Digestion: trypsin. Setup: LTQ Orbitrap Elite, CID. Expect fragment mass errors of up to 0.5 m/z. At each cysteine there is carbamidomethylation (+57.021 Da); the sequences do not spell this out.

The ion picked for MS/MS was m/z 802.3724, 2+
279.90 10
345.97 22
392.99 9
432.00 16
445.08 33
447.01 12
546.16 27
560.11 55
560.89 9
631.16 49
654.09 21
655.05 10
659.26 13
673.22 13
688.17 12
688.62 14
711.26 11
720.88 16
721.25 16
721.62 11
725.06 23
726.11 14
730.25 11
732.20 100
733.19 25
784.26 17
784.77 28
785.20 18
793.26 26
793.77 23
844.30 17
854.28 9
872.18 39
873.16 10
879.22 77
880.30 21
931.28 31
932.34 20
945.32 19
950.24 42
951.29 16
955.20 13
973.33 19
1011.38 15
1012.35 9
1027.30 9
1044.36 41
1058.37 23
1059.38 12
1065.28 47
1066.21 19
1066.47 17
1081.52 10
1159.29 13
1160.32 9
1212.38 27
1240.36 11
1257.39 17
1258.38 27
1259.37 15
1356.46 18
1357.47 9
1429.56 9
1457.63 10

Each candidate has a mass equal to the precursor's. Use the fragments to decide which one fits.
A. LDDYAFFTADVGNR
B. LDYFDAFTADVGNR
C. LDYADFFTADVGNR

B
Totals of matched b and y ions: 14 for A, 18 for B and 15 for C.

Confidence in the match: secure, 99%
Annotated peaks: y3+ (345.97), y4+ (445.08), y5+ (560.11), y6+ (631.16), y7+ (732.20), y8+ (879.22), y9+ (950.24), y10+ (1065.28), y11+ (1212.38), y12++ (688.17), b5+ (654.09), b6+ (725.06), b7+ (872.18), b8+ (973.33), b9+ (1044.36), b10+ (1159.29), b11+ (1258.38), b13+ (1429.56), b7-H2O+ (854.28), b8-H2O+ (955.20), b11-H2O+ (1240.36), p-H2O++ (793.26), b5+ isotope (655.05), b6+ isotope (726.11), y7+ isotope (733.19), b7+ isotope (873.16), y8+ isotope (880.30), y9+ isotope (951.29), y10+ isotope (1066.21), b10+ isotope (1160.32), b11+ isotope (1259.37)